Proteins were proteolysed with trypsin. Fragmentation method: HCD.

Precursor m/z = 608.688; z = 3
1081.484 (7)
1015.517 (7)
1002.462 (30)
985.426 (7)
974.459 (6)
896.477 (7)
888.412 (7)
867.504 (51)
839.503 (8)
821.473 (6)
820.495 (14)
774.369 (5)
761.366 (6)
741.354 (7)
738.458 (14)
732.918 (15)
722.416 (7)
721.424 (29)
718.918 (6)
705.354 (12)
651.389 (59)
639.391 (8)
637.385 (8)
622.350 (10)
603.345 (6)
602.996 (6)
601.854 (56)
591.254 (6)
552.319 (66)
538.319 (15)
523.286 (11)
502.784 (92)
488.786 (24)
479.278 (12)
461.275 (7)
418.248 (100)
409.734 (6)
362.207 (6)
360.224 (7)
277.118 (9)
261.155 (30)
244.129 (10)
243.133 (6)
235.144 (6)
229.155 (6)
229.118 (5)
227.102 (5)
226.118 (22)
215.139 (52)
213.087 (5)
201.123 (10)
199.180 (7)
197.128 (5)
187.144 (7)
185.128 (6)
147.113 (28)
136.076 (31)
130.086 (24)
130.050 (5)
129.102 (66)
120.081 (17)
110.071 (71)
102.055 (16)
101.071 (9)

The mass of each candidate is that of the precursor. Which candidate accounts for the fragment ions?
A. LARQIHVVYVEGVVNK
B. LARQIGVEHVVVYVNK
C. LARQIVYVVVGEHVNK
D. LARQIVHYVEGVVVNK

Best fit: B

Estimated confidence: 99%
Annotated peaks:
147.11  y1
261.16  y2
360.22  y3
523.29  y4
622.35  y5
721.42  y6
820.50  y7
479.28  y8^2
185.13  b2
235.14  b4^2
639.39  b6
738.46  b7
867.50  b8
502.78  b9^2
552.32  b10^2
601.85  b11^2
651.39  b12^2
732.92  b13^2
129.10  y1-H2O
130.09  y1-NH3
244.13  y2-NH3
839.50  a8
201.12  int. VE-CO
229.12  int. VE
362.21  int. VVY
461.28  int. VVVY
101.07  imm(Q)
102.06  imm(E)
110.07  imm(H)
136.08  imm(Y)